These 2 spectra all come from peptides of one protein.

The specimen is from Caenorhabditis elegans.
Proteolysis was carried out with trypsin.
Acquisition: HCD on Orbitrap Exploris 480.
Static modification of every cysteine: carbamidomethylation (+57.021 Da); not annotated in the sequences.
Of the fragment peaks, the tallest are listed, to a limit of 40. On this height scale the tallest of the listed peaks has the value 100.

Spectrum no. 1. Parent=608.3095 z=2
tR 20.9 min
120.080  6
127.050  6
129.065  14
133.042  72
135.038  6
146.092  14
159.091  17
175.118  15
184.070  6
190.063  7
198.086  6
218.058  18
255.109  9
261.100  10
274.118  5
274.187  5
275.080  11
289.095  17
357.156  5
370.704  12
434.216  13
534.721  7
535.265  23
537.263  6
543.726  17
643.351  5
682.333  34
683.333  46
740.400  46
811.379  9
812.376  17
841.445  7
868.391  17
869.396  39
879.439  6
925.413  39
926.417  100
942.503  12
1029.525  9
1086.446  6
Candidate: WSTTPAAQTPR
Conf.: very high, 99%
Fragment assignments: 159.091 [immonium W], 175.118 [y1], 274.118 [b2], 357.156 [b3-H2O], 370.704 [y7++], 643.351 [y6], 740.400 [y7], 841.445 [y8], 942.503 [y9], 1029.525 [y10]

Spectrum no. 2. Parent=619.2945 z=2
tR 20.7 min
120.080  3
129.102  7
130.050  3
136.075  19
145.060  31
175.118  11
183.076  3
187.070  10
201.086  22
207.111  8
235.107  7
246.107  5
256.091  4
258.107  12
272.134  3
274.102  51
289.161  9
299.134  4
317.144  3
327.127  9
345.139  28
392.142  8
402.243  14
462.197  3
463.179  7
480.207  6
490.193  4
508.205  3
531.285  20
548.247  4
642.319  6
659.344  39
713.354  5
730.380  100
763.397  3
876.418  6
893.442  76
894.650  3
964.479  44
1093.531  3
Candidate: SGEAYAQELNR
Conf.: very high, 99%
Fragment assignments: 136.075 [immonium Y], 145.060 [b2], 175.118 [y1], 183.076 [int. EA-H2O], 187.070 [int. GE], 201.086 [int. EA], 207.111 [int. AY-CO], 235.107 [int. AY], 246.107 [a3], 256.091 [b3-H2O], 258.107 [int. QE], 272.134 [y2-NH3], 274.102 [b3], 289.161 [y2], 317.144 [a4], 327.127 [b4-H2O], 345.139 [b4], 402.243 [y3], 480.207 [a5], 490.193 [b5-H2O], 508.205 [b5], 531.285 [y4], 642.319 [y5-NH3], 659.344 [y5], 713.354 [y6-NH3], 730.380 [y6], 876.418 [y7-NH3], 893.442 [y7], 964.479 [y8], 1093.531 [y9]

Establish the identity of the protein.
Splicing factor 3B subunit 1 domain-containing protein (sftb-1, G5EEQ8).

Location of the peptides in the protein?
SGEAYAQELNR (4-14), WSTTPAAQTPR (263-273).

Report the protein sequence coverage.
Residue count: 22 covered of 1322 total (2%).